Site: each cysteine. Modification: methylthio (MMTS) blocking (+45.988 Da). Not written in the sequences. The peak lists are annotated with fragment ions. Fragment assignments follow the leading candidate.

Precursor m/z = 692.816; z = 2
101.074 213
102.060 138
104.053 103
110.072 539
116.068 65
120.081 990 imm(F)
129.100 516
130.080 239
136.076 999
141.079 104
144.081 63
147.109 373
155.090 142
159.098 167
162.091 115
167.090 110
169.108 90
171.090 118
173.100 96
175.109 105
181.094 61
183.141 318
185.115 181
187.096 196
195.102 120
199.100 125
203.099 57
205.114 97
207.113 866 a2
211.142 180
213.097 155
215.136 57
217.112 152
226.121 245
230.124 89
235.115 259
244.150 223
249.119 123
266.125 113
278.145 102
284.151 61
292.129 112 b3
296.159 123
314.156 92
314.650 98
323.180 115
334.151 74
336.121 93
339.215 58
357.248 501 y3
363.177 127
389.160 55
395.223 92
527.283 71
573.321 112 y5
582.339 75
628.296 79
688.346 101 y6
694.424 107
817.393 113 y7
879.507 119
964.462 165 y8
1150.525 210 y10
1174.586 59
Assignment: SFGEFEDTDPLK
Confidence: high, 99%
Mods: none; Chemical formula: C62H89N13O23; Bond coverage: 7 of 11; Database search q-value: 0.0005; Protein's organism: Campylobacter jejuni; Observed mass: 1383.617 Da

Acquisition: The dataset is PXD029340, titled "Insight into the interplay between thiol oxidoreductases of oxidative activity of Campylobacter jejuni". Sample species: Campylobacter jejuni subsp. jejuni 81116. Sample conditions: strain: 81116; genome: CP000814; material: cells; extract: periplasmic proteins (osmotic shock, TCA precipitation); medium: BHI with 5% fetal bovine serum; time: 16-18 h; setting: microaerobic, 37 °C. Proteolysis: trypsin. Instrument for these spectra: Q Exactive.